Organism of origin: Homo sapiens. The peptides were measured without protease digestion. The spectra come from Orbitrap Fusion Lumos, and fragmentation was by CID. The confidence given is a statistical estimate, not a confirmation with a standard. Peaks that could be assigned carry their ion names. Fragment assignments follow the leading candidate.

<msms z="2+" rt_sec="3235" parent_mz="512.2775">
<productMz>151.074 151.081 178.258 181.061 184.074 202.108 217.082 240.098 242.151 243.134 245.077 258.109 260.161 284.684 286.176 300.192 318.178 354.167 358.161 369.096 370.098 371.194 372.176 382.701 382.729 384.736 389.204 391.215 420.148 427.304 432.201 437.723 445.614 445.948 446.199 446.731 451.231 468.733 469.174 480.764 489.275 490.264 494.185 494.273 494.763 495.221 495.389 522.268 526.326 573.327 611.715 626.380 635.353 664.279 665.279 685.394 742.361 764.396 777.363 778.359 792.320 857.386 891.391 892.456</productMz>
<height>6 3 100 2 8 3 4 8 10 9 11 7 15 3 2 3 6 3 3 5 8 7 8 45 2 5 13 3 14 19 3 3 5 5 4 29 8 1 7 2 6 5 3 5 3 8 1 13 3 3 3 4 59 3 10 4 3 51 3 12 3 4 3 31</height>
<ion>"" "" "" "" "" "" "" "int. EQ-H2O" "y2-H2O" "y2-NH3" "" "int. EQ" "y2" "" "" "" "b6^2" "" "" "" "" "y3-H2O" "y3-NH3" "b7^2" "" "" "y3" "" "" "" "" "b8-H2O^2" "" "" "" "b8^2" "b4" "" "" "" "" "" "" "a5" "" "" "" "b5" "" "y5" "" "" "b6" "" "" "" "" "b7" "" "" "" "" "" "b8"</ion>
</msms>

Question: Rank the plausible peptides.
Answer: HLAEALEQL
Reliability: 99%

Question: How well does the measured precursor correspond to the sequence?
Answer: With a calculated m/z of 512.2771, the error comes to +0.8 ppm.

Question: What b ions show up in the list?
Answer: b4, b5, b6, b7 and b8.

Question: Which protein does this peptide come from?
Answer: E3 ubiquitin-protein ligase BRE1B (RNF40, O75150), residues 299 to 307.